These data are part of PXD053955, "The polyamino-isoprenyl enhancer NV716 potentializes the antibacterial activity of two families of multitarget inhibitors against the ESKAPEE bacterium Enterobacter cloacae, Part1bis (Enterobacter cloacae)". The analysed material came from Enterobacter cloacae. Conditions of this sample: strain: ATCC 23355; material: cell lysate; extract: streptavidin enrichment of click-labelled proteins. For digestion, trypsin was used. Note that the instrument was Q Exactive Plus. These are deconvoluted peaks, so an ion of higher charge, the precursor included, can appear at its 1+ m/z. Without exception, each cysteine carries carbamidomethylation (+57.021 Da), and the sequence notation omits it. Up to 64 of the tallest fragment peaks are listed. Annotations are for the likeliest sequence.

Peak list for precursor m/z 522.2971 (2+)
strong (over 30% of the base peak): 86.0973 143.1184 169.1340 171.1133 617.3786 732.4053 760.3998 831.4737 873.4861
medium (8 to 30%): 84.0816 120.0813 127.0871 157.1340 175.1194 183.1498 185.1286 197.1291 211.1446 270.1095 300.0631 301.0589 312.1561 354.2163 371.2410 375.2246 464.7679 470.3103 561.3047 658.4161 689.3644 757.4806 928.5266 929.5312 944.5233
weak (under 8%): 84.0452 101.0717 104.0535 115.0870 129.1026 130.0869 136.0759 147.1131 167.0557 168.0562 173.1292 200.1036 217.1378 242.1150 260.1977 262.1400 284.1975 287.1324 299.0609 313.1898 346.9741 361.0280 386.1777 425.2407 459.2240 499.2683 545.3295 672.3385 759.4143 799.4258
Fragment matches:
y1 147.1131
y2 262.1400
y3 375.2246
y4 561.3047
y5 689.3644
y6 760.3998
y7 873.4861
y8 944.5233
b2 171.1133
b3 284.1975
y1-H2O 129.1026
y1-NH3 130.0869
y5-NH3 672.3385
a2 143.1184
int(LAQ) 313.1898
int(LAQW) 499.2683
imm Q-NH3 84.0452
imm K-NH3 84.0816
imm L/I 86.0973
imm Q 101.0717
Suggested sequence: VALAQWLDK
Confidence in the match: almost certain
PTMs: none; Chemical formula: C49H78N12O13; Calculated monoisotopic mass: 1042.5811 Da; Share of listed intensity explained: 36%; Backbone bonds with an ion: 8 of 8; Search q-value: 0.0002; From protein: ATPase RavA (ravA, A0A7H8UB54); Position in protein: 385-393; Species: Enterobacter cloacae; Order not shown by the fragments: none